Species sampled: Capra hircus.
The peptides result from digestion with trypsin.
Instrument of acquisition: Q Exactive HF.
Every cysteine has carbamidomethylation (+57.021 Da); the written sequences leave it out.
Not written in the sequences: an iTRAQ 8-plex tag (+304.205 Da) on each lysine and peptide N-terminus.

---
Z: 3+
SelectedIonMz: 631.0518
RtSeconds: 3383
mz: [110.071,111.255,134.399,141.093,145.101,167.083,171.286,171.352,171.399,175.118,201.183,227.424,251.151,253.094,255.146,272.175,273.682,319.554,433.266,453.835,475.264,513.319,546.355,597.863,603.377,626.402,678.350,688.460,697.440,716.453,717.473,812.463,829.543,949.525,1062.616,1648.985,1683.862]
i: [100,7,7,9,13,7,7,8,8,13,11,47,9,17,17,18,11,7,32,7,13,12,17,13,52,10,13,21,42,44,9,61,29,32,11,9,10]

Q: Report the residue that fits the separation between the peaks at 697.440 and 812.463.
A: The spacing comes out at 115.023. That corresponds to aspartate (D), residue mass 115.027.

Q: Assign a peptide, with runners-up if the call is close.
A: QLGLLLHDAIQIPR (prob. 0.99)

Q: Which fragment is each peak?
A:
immonium H 110.071
y1 175.118
internal LH 251.151
internal HD 253.094
y2-NH3 255.146
y2 272.175
b1 433.266
y8^2+ 475.264
y4 513.319
b2 546.355
b8^2+ 597.863
b3 603.377
y5 626.402
y6 697.440
b4 716.453
y7 812.463
b5 829.543
y8 949.525
y9 1062.616

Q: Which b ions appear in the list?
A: b1, b2, b3, b4, b5 and b8.

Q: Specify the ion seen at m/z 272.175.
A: The peak at m/z 272.175 belongs to y2, i.e. the last 2 residues (PR), charge 1+.